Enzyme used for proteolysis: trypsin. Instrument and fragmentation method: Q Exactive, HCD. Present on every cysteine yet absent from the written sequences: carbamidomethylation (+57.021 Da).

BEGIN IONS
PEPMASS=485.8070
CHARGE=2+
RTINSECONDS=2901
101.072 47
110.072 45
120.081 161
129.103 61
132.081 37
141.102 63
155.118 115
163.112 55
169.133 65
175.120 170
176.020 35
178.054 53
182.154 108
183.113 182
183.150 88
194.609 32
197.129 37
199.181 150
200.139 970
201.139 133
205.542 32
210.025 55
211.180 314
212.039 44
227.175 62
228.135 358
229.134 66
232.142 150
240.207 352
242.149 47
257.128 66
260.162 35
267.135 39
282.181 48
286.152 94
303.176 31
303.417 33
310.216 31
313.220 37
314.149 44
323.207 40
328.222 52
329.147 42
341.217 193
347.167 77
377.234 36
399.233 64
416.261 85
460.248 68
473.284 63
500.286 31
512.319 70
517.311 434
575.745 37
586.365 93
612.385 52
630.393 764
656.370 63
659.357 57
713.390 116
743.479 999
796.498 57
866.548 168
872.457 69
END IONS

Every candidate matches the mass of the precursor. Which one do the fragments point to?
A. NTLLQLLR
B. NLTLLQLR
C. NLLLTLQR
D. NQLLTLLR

Answer C: NLLLTLQR. Matches (b and y ions) = 2 for A, 5 for B, 9 for C and 2 for D.

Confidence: 99%
Annotation: 101.072 Imm-Q; 175.120 y1; 199.181 int. LL-CO; 200.139 a2; 227.175 int. LL; 228.135 b2; 242.149 int. LQ; 286.152 y2-NH3; 303.176 y2; 313.220 a3; 323.207 b3-H2O; 328.222 int. LLT; 341.217 b3; 399.233 y3-NH3; 416.261 y3; 500.286 y4-NH3; 517.311 y4; 612.385 y5-H2O; 630.393 y5; 743.479 y6; 796.498 b7